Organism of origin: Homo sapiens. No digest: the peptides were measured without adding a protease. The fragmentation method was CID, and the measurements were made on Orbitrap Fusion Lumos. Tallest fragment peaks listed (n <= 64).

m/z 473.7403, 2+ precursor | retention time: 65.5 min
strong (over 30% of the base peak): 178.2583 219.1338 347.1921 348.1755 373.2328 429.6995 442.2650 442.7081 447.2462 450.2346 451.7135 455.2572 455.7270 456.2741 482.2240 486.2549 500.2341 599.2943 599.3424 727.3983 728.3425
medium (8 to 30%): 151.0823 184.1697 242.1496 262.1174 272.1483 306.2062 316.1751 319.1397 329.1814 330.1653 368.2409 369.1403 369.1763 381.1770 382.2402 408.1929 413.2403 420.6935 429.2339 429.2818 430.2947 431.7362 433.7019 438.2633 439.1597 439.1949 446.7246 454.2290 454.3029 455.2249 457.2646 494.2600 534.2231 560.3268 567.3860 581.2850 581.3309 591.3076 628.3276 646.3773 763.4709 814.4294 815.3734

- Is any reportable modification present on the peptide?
  No modifications to list.

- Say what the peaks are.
  y(2) +SL	219.1338
y(3) +E	348.1755
y(4) +V	447.2462
y(5) +I	560.3268
b(5)	500.2341
b(6) +V	599.2943
b(7) +E	728.3425
b(8) +S	815.3734
y(3)-H2O	330.1653
y(4)-H2O	429.2339
b(4)-H2O	369.1403
b(5)-H2O	482.2240
b(6)-H2O	581.2850

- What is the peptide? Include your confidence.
  - EAADIVESL 0.98
Another precursor seems to contribute: EAVSVIQSI, charge 2, m/z 473.27; its peaks: y(3) 347.1921, b(5) 486.2549, b(6) 599.3424, y(6) 646.3773, b(7) 727.3983, b(8) 814.4294